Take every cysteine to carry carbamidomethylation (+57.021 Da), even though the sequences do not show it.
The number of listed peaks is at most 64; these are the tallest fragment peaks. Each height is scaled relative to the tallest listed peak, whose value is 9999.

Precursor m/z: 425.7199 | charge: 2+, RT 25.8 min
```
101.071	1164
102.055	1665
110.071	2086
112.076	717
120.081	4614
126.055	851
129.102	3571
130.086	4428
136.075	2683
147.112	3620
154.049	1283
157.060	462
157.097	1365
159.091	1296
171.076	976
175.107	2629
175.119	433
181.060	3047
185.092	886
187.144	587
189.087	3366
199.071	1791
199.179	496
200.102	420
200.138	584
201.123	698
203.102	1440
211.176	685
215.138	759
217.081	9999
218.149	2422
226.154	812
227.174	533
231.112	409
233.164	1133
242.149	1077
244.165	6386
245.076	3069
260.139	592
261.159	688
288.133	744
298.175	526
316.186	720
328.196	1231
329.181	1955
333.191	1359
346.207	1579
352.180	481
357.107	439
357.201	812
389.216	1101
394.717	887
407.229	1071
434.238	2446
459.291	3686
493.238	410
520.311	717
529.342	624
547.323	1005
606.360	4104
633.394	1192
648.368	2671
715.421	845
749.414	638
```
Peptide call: DEFLQAK
Confidence: very high
Also possible: none
Mods: none
Mass error: +2.4 ppm
Cleavages seen: 5 of 6
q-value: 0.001
Protein: Uncharacterized protein LOC116308758 (LOC116308758, A0A6P8JFL0)
Residues: 135-141
Annotated peaks: {"imm. Q": 101.071, "imm. E": 102.055, "imm. F": 120.081, "y1-H2O": 129.102, "y1-NH3": 130.086, "y1": 147.112, "y2-H2O": 200.138, "y2-NH3": 201.123, "a2": 217.081, "y2": 218.149, "b2": 245.076, "y3-H2O": 328.196, "y3-NH3": 329.181, "y3": 346.207, "int. FLQ": 389.216, "y4": 459.291, "y5": 606.360}
Another precursor seems to contribute: TTTITWK, 2+, precursor 425.74. Ions: b2 203.102, y2 333.191, y3 434.238, y4 547.323, y5 648.368, y6 749.414

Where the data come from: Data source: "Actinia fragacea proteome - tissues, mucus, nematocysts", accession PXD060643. Sample organism: Actinia fragacea. Conditions of this sample: extract: SDT buffer protein extract, trypsin digest. Protease: trypsin. The mass spectrometer was Q Exactive HF.